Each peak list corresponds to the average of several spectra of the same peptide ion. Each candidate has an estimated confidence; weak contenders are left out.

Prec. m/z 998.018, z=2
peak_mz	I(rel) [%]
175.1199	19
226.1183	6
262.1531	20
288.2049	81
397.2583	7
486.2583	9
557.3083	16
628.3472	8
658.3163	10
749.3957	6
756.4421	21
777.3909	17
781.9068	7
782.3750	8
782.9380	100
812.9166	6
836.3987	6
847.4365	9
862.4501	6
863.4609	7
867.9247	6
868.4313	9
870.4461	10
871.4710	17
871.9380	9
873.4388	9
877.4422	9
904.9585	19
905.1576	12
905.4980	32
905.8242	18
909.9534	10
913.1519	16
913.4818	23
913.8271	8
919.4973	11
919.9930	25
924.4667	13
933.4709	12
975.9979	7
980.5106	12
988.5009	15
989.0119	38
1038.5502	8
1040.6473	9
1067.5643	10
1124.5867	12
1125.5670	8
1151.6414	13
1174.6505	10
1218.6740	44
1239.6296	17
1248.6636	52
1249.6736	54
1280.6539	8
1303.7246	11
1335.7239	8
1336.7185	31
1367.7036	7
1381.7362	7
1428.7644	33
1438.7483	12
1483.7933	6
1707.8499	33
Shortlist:
- KLEDQYPHLDKAPGDIR	55%
- KLEDQYPHLN(+0.98)KAPGDIR	30%
Peak identities for the leading candidate:
175.1199 → y1
226.1183 → internal APG
288.2049 → y2
486.2583 → b4
557.3083 → y5
628.3472 → y6
749.3957 → a6
756.4421 → y7
777.3909 → b6
812.9166 → y14^2
868.4313 → y15-H2O^2
871.4710 → y8
877.4422 → y15^2
989.0119 → parent-H2O^2
1124.5867 → b9
1218.6740 → y11
1239.6296 → b10
1367.7036 → b11
1381.7362 → y12
1438.7483 → b12
1707.8499 → b15

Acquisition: The analysed material came from Escherichia coli. Acquired with HCD fragmentation.